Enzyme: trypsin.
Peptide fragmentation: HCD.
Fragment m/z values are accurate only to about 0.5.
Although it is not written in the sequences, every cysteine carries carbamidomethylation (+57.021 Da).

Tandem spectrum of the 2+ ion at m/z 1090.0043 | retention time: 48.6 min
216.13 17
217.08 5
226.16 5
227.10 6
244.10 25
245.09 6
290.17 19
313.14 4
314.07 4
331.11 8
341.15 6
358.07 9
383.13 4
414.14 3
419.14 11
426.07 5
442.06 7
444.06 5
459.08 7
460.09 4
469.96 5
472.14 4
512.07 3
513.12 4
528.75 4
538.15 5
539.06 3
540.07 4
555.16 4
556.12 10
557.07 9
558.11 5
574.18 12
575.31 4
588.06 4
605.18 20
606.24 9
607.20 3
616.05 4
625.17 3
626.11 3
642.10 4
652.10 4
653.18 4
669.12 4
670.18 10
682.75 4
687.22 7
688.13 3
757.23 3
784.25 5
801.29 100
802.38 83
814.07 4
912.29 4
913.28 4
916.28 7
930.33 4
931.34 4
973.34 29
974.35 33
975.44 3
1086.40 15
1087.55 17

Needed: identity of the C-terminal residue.
Arginine, symbol R.

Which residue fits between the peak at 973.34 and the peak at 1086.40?
The difference is 113.06, which corresponds to leucine or isoleucine (L/I), residue mass 113.08.

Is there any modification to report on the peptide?
No modifications to list.

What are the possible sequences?
NENTDLSGVYIGDPVWEDR
Assignment confidence: 99%

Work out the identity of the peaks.
216.13 a2, 226.16 b2-18, 227.10 b2-17, 244.10 b2, 290.17 y2, 341.15 b3-17, 358.07 b3, 419.14 y3, 442.06 b4-17, 459.08 b4, 556.12 b5-18, 574.18 b5, 575.31 b5+i, 605.18 y4, 606.24 y4+i, 669.12 b6-18, 670.18 b6-17, 757.23 b7-17, 784.25 y6-17, 801.29 y6, 912.29 b9-18, 913.28 b9-17, 916.28 y7, 930.33 b9, 973.34 y8, 1086.40 y9

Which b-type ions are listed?
b2, b3, b4, b5 and b9.

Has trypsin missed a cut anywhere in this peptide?
No missed sites.

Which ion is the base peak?
It is y6 at m/z 801.29: the last 6 residues (PVWEDR), charge 1+.